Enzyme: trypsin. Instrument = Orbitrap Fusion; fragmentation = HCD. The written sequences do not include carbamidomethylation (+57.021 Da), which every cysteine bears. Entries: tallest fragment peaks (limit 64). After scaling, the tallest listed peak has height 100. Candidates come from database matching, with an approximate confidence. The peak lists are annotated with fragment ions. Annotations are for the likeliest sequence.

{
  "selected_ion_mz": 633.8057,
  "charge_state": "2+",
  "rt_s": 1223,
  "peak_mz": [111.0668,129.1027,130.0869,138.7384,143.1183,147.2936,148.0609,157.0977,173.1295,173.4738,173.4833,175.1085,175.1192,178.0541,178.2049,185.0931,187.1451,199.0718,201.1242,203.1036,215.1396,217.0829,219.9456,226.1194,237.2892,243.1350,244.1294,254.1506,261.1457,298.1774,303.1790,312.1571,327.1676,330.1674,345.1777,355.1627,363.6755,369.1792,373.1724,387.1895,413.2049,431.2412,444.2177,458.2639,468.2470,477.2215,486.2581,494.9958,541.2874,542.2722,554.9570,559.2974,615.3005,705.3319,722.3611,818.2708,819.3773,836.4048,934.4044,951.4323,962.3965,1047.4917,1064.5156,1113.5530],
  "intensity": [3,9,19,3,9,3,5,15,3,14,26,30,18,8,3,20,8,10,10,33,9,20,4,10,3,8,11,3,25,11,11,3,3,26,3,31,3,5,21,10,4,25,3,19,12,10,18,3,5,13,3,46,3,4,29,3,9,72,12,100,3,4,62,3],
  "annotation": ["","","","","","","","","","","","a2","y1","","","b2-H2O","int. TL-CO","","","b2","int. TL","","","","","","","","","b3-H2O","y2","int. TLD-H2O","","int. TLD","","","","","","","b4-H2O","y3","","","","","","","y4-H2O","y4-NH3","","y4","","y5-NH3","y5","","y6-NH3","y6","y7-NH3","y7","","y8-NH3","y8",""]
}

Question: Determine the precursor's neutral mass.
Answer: 1265.597 Da, the result of (m/z minus 1.00728) times 2.

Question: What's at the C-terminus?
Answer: Arginine (R).

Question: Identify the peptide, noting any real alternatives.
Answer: TTLDNYQQQR [99%]

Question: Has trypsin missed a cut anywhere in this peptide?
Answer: It has none.

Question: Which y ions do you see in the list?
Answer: y1, y2, y3, y4, y5, y6, y7 and y8.

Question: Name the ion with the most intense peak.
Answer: m/z 951.4323 is due to y7, that is, the last 7 residues (DNYQQQR), charge 1+.